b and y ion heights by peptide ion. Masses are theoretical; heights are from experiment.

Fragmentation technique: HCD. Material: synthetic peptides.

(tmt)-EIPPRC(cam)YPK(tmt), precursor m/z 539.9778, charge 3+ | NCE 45
(237.168, 7.0) <y2++>
(359.213, 98.0) <b1>
(376.276, 44.0) <y1>
(411.755, 10.0) <b5++>
(472.297, 100.0) <b2>
(473.328, 75.0) <y2>
(476.765, 1.0) <y5++>
(491.771, 2.0) <b6++>
(525.292, 2.0) <y6++>
(569.350, 7.0) <b3>
(573.302, 2.0) <b7++>
(573.818, 16.0) <y7++>
(630.360, 5.0) <y8++>
(636.392, 9.0) <y3>
(796.422, 11.0) <y4>
(1049.576, 3.0) <y6>
(1146.629, 4.0) <y7>

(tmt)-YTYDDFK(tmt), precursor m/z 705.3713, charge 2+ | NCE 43
(376.276, 48.0) <y1>
(393.234, 66.0) <b1>
(494.281, 37.0) <b2>
(523.344, 100.0) <y2>
(638.371, 33.0) <y3>
(657.345, 11.0) <b3>
(753.398, 14.0) <y4>
(772.371, 36.0) <b4>
(887.398, 51.0) <b5>
(916.461, 12.0) <y5>
(1017.509, 14.0) <y6>
(1034.467, 4.0) <b6>

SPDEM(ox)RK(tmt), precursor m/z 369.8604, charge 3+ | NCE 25
(185.092, 12.2) <b2>
(266.692, 1.4) <y2++>
(300.119, 1.4) <b3>
(340.210, 13.5) <y3++>
(376.276, 4.1) <y1>
(404.731, 20.3) <y4++>
(462.245, 100.0) <y5++>
(510.771, 52.7) <y6++>

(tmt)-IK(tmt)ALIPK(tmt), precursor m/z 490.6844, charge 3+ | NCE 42
(237.168, 6.0) <y2++>
(343.254, 12.0) <b1>
(350.760, 20.0) <b2++>
(376.276, 22.0) <y1>
(386.278, 61.0) <b3++>
(442.820, 67.0) <b4++>
(473.328, 100.0) <y2>
(499.362, 17.0) <b5++>
(564.399, 8.0) <y6++>
(586.413, 8.0) <y3>
(699.497, 4.0) <y4>
(700.512, 7.0) <b2>
(770.534, 4.0) <y5>
(771.549, 8.0) <b3>
(884.633, 9.0) <b4>
(997.717, 3.0) <b5>

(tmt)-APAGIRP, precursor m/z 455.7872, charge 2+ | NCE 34
(116.071, 26.0) <y1>
(272.172, 4.0) <y2>
(301.207, 62.0) <b1>
(305.687, 4.0) <y6++>
(398.260, 100.0) <b2>
(442.277, 3.0) <y4>
(469.297, 16.0) <b3>
(513.314, 10.0) <y5>
(526.319, 64.0) <b4>
(610.367, 78.0) <y6>
(639.403, 31.0) <b5>

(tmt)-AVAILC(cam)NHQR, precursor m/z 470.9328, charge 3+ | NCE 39
(175.119, 13.0) <y1>
(220.622, 4.0) <y3++>
(277.643, 1.0) <y4++>
(301.207, 13.0) <b1>
(303.178, 11.0) <y2>
(357.659, 4.0) <y5++>
(400.276, 38.0) <b2>
(414.201, 2.0) <y6++>
(440.236, 11.0) <y3>
(471.313, 100.0) <b3>
(554.279, 15.0) <y4>
(584.397, 45.0) <b4>
(697.481, 8.0) <b5>
(714.310, 27.0) <y5>
(827.394, 11.0) <y6>
(857.512, 1.0) <b6>
(940.478, 1.0) <y7>

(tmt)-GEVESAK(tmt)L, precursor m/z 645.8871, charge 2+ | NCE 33
(287.192, 14.0) <b1>
(416.234, 68.0) <b2>
(489.360, 31.0) <y2>
(515.303, 35.0) <b3>
(560.397, 18.0) <y3>
(580.340, 100.0) <b7++>
(644.345, 63.0) <b4>
(647.429, 56.0) <y4>
(731.377, 20.0) <b5>
(776.472, 32.0) <y5>
(802.414, 29.0) <b6>
(875.540, 35.0) <y6>
(1004.583, 17.0) <y7>

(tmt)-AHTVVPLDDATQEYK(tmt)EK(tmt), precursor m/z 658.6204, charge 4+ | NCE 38
(219.637, 21.0) <b2++>
(270.161, 100.0) <b3++>
(301.207, 14.0) <b1>
(319.695, 52.0) <b4++>
(369.229, 23.0) <b5++>
(376.276, 29.0) <y1>
(417.755, 4.0) <b6++>
(431.792, 8.0) <y3++>
(438.266, 51.0) <b2>
(505.318, 21.0) <y2>
(513.323, 30.0) <y4++>
(539.314, 82.0) <b3>
(577.845, 27.0) <y5++>
(589.324, 4.0) <b9++>
(624.843, 3.0) <b10++>
(632.344, 13.0) <y12+++>
(638.382, 86.0) <b4>
(641.874, 35.0) <y6++>
(692.398, 52.0) <y7++>
(727.916, 56.0) <y8++>
(737.451, 79.0) <b5>
(785.430, 43.0) <y9++>
(842.943, 88.0) <y10++>
(862.576, 9.0) <y3>
(899.485, 42.0) <y11++>
(948.012, 89.0) <y12++>
(997.546, 7.0) <y13++>
(1025.640, 10.0) <y4>
(1154.682, 6.0) <y5>
(1282.741, 3.0) <y6>